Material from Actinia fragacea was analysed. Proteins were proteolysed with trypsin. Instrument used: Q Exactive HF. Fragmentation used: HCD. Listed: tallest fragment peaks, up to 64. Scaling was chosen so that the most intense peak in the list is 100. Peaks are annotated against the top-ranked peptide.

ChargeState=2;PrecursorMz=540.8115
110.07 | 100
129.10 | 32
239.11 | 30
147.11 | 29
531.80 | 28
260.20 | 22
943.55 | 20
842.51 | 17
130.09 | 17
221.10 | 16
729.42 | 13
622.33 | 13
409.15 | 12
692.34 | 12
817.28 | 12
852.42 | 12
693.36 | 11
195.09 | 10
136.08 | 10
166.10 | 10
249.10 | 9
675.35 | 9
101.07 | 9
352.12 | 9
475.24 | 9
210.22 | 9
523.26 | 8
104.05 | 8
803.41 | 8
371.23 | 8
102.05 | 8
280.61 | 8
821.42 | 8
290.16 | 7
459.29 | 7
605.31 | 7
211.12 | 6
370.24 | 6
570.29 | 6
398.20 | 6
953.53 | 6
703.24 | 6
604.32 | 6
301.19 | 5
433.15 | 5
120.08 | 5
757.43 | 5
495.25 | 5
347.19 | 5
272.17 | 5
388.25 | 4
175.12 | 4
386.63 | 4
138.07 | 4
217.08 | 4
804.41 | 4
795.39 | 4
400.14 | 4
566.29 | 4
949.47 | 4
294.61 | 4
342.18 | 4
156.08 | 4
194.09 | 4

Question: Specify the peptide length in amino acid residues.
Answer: 10 amino acid residues.

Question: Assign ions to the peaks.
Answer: Imm-Q 101.07, Imm-H 110.07, y1-H2O 129.10, y1-NH3 130.09, y1 147.11, a2 211.12, b2-H2O 221.10, b2 239.11, y2 260.20, internal-GNVA 342.18, b7(2+) 347.19, y3-H2O 370.24, y3-NH3 371.23, y3 388.25, y4 459.29, b5 523.26, parent-H2O(2+) 531.80, b6-H2O 604.32, b6 622.33, b7-H2O 675.35, b7 693.36, y7 729.42, b8-H2O 803.41, b8 821.42, y8 842.51, y9 943.55

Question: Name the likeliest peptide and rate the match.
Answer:
1. HTLGNVAQLK | 0.99

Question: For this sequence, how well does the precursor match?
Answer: The mass error is -0.3 ppm, as the calculated m/z is 540.8116.